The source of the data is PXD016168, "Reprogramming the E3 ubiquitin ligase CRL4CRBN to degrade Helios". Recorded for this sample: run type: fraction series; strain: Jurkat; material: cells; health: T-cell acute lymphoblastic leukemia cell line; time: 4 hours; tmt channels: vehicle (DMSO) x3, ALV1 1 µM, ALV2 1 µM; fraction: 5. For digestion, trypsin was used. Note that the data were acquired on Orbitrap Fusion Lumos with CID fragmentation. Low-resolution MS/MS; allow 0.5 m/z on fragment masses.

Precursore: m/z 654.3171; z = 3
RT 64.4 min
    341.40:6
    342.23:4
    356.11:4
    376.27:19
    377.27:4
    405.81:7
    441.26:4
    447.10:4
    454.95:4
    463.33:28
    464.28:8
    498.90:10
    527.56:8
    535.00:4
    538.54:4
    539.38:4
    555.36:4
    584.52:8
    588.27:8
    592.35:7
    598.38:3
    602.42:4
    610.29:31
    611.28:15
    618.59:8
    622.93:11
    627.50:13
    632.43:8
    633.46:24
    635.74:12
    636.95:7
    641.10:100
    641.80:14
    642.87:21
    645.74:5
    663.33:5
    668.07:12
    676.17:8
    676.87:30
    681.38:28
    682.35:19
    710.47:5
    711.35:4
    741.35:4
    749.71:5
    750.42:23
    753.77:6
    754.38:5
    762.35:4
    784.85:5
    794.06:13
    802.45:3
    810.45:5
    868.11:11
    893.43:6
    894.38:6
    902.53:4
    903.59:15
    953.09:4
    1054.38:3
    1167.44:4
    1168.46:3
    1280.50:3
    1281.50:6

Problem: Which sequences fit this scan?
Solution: [+229.1629]-AATEC[+57.0215]MC[+57.0215]NLAM[+15.9949]SK[+229.1629], probability 99%

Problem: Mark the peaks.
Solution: 376.27 (y1); 377.27 (y1 13C); 454.95 (y6^2); 463.33 (y2); 464.28 (y2 13C); 535.00 (y7^2); 584.52 (b8^2); 592.35 (y3-H2O); 602.42 (b4); 610.29 (y3); 611.28 (y3 13C); 641.10 (b9^2); 663.33 (y4-H2O); 681.38 (y4); 762.35 (b5); 893.43 (b6); 1167.44 (b8); 1168.46 (b8 13C); 1280.50 (b9)